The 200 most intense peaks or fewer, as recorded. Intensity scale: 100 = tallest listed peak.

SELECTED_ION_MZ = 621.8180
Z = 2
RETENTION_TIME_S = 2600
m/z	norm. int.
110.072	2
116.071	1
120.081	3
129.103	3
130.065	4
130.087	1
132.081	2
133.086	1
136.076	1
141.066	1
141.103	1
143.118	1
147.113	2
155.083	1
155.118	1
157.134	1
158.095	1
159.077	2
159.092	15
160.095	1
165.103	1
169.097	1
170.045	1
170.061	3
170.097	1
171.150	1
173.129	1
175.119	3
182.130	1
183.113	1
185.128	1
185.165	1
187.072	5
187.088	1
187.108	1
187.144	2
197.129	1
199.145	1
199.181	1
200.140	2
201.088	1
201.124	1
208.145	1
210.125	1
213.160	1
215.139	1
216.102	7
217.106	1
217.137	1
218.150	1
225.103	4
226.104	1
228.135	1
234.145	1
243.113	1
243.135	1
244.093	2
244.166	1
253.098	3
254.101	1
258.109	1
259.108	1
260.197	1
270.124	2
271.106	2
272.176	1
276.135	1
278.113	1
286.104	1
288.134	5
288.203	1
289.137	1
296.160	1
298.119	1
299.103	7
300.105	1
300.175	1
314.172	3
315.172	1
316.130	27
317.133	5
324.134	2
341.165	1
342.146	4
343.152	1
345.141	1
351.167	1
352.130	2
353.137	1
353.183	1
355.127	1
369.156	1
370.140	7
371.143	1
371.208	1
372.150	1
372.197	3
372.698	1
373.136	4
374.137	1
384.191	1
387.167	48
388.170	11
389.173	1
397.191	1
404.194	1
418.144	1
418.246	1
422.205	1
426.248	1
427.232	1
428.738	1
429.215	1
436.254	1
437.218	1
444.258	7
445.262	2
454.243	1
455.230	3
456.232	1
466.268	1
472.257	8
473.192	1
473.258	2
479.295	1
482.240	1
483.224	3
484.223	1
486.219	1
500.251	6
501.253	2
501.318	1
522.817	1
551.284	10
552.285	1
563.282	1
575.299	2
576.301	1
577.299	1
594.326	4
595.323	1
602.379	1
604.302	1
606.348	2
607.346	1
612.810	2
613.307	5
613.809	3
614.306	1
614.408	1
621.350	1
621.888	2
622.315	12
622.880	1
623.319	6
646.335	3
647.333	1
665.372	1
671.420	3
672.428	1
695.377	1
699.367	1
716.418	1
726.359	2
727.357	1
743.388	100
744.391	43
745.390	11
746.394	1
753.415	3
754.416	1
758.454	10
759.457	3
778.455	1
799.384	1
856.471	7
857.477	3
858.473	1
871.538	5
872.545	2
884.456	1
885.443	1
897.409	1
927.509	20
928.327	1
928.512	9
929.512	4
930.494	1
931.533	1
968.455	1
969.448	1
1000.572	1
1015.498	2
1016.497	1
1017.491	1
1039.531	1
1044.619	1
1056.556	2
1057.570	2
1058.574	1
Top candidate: WEALPAMPTAR, 0.99
Elemental formula: C56H87N15O15S; Bond coverage: 8 of 10; Species: Homo sapiens; Precursor neutral mass: 1241.621 Da
What each peak is:
y1 175.119
y4 444.258
y5 575.299
y6 646.335
y7 743.388
y7++ 372.197
y8 856.471
y8++ 428.738
y9 927.509
y10 1056.556
b2 316.130
b3 387.167
b4 500.251
b7 799.384
y1-NH3 158.095
y4-H2O 426.248
y4-NH3 427.232
y7-NH3 726.359
y10-NH3 1039.531
b2-H2O 298.119
b3-H2O 369.156
b4-H2O 482.240
a2 288.134
a4 472.257
parent-H2O++ 612.810
parent-NH3++ 613.307
internal PA-CO 141.103
internal AL-CO 157.134
internal PA 169.097
internal AL 185.128
internal EA 201.088
internal EAL-H2O 296.160
internal EAL 314.172
internal PAMP 397.191
Imm-W 159.092
Imm-W 13C 160.095
a2 13C 289.137
internal EAL 13C 315.172
b2 13C 317.133
y7++ 13C 372.698
b3 13C 388.170
b3 13C2 389.173
y4 13C 445.262
a4 13C 473.258
b4 13C 501.253
y5 13C 576.301
y5 13C2 577.299
parent-NH3++ 13C 613.809
parent-NH3++ 13C2 614.306
y6 13C 647.333
y7-NH3 13C 727.357
y7 13C 744.391
y7 13C2 745.390
y7 13C3 746.394
y8 13C 857.477
y8 13C2 858.473
y9 13C 928.512
y9 13C2 929.512

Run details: The analysed material came from Homo sapiens. Enzyme: trypsin. Peptide fragmentation: HCD.